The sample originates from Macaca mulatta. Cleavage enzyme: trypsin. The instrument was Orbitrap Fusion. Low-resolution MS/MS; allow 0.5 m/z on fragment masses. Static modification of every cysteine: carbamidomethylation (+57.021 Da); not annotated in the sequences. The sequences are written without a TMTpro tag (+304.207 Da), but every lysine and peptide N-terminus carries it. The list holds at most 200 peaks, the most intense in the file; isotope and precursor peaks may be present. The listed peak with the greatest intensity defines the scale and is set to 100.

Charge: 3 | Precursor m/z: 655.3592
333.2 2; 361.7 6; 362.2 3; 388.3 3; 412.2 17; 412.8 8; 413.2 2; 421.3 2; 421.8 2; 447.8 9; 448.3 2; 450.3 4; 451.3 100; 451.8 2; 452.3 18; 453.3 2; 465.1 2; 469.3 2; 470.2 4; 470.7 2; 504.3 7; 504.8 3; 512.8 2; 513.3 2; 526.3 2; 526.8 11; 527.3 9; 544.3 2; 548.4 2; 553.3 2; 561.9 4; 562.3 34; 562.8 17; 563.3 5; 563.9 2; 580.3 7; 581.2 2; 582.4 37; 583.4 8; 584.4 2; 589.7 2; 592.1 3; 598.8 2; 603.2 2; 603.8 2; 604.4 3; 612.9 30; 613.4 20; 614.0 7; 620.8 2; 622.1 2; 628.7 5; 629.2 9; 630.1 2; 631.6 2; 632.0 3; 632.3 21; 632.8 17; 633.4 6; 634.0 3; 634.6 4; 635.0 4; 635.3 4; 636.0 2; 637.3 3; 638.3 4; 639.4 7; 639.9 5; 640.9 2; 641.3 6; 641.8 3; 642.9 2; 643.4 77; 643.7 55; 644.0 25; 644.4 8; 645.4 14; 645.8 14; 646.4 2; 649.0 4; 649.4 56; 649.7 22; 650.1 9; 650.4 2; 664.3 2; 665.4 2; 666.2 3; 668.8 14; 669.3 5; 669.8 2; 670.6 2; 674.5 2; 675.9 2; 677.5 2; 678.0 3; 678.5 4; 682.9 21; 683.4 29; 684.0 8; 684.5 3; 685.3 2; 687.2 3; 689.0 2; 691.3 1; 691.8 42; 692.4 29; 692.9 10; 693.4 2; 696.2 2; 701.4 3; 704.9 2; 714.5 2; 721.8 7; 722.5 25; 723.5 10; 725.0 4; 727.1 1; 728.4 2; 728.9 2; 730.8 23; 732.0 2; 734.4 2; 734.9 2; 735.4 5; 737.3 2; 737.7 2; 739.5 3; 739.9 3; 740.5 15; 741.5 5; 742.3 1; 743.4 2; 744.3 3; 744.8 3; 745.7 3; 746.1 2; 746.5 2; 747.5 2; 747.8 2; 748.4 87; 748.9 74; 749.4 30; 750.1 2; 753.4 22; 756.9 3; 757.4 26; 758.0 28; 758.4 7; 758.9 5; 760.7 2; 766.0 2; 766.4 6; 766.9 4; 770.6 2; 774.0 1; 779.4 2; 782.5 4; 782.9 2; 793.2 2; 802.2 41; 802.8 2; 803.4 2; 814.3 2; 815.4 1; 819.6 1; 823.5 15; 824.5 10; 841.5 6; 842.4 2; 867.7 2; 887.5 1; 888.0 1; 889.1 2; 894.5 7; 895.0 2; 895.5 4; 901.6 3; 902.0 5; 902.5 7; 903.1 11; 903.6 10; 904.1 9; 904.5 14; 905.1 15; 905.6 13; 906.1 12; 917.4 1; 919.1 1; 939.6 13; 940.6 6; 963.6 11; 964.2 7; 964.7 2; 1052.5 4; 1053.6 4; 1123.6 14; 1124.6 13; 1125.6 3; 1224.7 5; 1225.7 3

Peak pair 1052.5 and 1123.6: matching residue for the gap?
The interval measures 71.1 and matches alanine (A), residue mass 71.0.

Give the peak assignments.
y1	451.3
y2	582.4
y3	683.4
y4	740.5
y5	841.5
b2	638.3
b4	939.6
b5	1052.5
b5^2+	526.8
b6	1123.6
b6^2+	562.3
b7	1224.7
b7^2+	612.9
b9^2+	691.8
b10^2+	757.4
y4-H2O	722.5
b8-H2O^2+	632.3
b10-H2O^2+	748.4
precursor-H2O^3+	649.4
y2 iso1	583.4
y4-H2O iso1	723.5
y4 iso1	741.5
y5 iso1	842.4
b4 iso1	940.6
b7 iso1	1225.7

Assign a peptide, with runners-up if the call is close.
{"WFWDLATGTMK": "99%"}